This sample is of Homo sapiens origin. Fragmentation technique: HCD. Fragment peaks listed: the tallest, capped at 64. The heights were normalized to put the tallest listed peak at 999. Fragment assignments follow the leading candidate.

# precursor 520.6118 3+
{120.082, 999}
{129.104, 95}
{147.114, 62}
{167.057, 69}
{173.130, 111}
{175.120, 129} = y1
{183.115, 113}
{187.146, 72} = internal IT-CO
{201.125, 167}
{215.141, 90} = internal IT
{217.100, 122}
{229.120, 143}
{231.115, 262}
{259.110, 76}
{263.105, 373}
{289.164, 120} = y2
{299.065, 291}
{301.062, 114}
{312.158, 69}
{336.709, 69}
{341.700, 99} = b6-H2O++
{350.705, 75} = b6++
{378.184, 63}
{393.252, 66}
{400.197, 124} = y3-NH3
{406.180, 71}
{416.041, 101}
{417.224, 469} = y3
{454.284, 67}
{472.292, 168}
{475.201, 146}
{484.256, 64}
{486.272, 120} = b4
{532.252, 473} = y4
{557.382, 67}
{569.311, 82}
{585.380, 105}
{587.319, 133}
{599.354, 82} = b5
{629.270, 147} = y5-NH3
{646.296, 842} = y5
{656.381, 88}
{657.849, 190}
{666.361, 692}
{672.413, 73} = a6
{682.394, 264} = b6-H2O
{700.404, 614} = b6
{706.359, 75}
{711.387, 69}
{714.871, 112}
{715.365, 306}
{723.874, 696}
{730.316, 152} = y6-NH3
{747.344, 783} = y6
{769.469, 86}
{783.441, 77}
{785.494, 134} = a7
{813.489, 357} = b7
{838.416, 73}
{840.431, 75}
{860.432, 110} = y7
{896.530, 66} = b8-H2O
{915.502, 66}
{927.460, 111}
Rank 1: N[Deamidated]KNKITITNDQNR, 0.70 / NKN[Deamidated]KITITNDQNR, 0.30
Localization is not certain.
From protein: Endoplasmic reticulum chaperone BiP (HSPA5, P11021) | Organism: Homo sapiens